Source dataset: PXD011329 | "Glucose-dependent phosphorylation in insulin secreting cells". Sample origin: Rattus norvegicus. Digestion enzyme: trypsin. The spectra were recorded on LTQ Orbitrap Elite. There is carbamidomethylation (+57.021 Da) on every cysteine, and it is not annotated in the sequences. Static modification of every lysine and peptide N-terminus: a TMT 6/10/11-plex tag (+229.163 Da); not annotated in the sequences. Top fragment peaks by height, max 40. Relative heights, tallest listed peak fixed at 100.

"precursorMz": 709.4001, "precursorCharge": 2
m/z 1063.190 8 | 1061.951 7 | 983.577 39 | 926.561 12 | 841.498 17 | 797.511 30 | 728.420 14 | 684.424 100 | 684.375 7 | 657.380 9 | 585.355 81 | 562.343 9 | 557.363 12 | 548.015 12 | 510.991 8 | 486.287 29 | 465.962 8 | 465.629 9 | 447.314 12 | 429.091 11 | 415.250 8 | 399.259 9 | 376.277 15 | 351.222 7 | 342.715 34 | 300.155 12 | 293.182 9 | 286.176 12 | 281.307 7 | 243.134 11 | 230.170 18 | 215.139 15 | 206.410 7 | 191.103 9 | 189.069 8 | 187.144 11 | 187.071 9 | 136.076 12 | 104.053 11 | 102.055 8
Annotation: b6 = 684.424, b5 = 585.355, b9 = 983.577, b7 = 797.511, b4 = 486.287, tag ion = 230.170, int(LT) = 215.139, y3-H2O = 286.176, int(LEG) = 300.155, b8 = 926.561, a5 = 557.363, int(LE) = 243.134, int(LT-CO) = 187.144, imm M = 104.053, y2 = 191.103, int(EG) = 187.071, imm E = 102.055, b3 = 415.250, int(GM) = 189.069
Peptide: GGAAVVLEGMLTA - 99%
Formula: C59[13C]4H109N14[15N]O19S
Matched intensity: 65%
Backbone bonds with an ion: 8 of 12
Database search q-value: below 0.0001
Measured neutral mass: 1416.786 Da